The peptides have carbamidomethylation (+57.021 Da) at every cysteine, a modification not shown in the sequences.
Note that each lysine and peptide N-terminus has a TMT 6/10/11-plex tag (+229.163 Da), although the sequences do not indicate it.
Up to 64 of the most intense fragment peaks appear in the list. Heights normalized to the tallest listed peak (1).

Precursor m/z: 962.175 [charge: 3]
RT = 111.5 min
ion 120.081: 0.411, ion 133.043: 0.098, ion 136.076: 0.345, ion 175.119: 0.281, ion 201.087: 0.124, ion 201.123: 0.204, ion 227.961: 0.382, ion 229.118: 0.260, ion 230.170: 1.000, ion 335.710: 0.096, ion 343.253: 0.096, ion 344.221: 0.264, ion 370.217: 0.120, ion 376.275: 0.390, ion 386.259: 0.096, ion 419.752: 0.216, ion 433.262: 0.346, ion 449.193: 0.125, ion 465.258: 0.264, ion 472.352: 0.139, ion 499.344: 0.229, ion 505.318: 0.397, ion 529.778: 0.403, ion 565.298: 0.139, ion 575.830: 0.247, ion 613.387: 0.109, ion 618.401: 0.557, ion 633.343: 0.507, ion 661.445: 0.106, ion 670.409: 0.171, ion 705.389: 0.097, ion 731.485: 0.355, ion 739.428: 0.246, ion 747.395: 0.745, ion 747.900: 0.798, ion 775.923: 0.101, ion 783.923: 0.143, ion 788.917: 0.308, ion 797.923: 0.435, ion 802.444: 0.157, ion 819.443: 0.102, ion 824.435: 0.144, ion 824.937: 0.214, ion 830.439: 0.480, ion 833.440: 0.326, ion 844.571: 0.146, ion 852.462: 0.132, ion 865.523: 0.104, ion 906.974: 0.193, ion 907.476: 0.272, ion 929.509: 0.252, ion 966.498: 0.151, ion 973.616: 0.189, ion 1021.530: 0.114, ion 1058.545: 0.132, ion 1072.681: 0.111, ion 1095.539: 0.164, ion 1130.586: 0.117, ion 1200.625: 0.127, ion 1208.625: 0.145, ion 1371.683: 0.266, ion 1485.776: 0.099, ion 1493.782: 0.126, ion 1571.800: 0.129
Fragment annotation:
175.119 y1 +R
705.389 y7
852.462 y8 +F
966.498 y9 +N
1095.539 y10 +E
1208.625 y11 +L
1371.683 y12 +Y
1571.800 y14 +SI
499.344 b3 +VVA
613.387 b5 +GG
670.409 b6 +G
830.439 b7 +C
929.509 b8 +V
1058.545 b9 +E
1200.625 b11 +AA
802.444 a7
120.081 immonium F
133.043 immonium C(cam)
136.076 immonium Y
230.170 whole tag
Top hit: VVAGGGCVEAALSIYLENFATSLASR
Conf.: confident, 99%
Other possibilities: n/a
Modifications: only the fixed ones; Protein match: T-complex protein 1 subunit alpha (CCT1, P12613); Protein positions: 411-436; Taxon: Drosophila melanogaster; Precursor neutral mass: 2883.503 Da; Stretches of unproven order: V1-A3, S13-I14, A20-S25

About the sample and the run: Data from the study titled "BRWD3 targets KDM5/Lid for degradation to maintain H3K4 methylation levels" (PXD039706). Taxonomy: Drosophila melanogaster. Conditions of this sample: material: embryos; time: 18-24 h after egg laying; extract: anti-HA immunoprecipitation; mixed conditions: BRWD3-HA IP and Oregon-R control IP, 3 replicates each. Proteins were cut into peptides with trypsin. These are HCD spectra acquired on Orbitrap Fusion.